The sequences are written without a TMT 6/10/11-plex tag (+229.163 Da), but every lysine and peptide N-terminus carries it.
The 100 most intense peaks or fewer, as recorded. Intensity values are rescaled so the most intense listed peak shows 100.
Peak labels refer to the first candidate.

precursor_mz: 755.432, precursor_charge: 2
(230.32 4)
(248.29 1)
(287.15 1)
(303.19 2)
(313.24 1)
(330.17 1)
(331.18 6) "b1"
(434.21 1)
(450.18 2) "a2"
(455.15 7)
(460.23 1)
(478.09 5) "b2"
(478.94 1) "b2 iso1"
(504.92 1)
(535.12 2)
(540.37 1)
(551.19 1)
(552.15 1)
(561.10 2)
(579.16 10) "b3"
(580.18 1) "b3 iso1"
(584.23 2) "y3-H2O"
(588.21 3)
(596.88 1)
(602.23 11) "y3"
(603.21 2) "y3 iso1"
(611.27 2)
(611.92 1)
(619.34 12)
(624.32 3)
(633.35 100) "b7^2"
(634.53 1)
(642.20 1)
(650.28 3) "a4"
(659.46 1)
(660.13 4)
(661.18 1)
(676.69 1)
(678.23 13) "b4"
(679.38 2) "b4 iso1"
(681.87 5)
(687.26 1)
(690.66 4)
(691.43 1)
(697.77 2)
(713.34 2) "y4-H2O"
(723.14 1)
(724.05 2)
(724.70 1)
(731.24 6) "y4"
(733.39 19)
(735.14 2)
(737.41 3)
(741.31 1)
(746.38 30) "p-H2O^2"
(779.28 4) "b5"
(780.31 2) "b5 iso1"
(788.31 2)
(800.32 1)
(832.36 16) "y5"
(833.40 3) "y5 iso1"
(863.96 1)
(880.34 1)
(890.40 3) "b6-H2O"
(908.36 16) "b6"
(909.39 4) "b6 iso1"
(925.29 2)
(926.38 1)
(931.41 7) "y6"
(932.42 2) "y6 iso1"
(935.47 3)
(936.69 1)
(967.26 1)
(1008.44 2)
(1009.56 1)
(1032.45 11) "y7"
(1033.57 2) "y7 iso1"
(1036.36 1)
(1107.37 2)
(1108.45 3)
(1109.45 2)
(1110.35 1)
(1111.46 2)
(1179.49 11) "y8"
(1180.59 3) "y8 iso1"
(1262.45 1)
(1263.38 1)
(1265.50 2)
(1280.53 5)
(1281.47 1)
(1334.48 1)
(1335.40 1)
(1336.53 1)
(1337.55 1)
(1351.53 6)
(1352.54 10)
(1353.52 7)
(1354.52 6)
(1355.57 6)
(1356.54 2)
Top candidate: TFTVTEKPE, confident
Elemental formula: C63[13C]8H114N12[15N]2O21
Share of listed intensity explained: 61%
Backbone bonds with an ion: 7 of 8
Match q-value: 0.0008
Protein match: Immunoglobulin G-binding protein G (spg, P06654)
Residues: 277-285
Peptide ends: one end was not made by the enzyme

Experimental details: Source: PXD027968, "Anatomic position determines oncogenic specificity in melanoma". The sample was taken from Homo sapiens. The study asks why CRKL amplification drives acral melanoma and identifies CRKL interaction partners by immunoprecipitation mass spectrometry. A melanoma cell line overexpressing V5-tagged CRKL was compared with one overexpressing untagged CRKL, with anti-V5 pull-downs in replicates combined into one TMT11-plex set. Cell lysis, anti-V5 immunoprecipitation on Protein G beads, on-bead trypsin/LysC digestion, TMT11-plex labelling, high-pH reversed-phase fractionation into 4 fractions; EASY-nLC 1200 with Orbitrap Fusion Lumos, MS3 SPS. Experimental condition: strain: WM3918; material: melanoma cells; genotype: CRKL overexpression; extract: anti-V5 immunoprecipitation; multiplexed groups: V5-tagged CRKL bait (6 replicates) and untagged CRKL control (5 replicates). Digest: trypsin. How were the spectra acquired? On Orbitrap Fusion Lumos, using CID. Expect fragment mass errors of up to 0.5 m/z.